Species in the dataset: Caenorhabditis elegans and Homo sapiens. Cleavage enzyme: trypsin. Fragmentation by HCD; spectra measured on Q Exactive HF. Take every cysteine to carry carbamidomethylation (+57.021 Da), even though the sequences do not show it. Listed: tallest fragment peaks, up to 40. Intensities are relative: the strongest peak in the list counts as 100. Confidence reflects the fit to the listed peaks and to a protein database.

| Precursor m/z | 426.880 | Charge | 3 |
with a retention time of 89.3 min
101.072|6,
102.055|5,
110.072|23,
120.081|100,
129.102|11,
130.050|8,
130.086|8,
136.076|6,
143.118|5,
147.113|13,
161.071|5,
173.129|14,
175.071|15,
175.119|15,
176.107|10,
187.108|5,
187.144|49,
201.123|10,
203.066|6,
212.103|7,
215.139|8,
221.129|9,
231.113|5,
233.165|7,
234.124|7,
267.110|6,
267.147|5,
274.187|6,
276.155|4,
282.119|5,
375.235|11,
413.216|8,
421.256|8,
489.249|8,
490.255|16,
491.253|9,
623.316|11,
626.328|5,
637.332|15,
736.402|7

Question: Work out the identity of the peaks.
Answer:
175.119 → y(1) +R
274.187 → y(2) +V
421.256 → y(3) +F
623.316 → y(5) +SD
736.402 → y(6) +L
234.124 → a(2)
282.119 → GSH internal
110.072 → H immonium
120.081 → F immonium

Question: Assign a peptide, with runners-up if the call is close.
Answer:
  NFGSHLSDFVR 0.99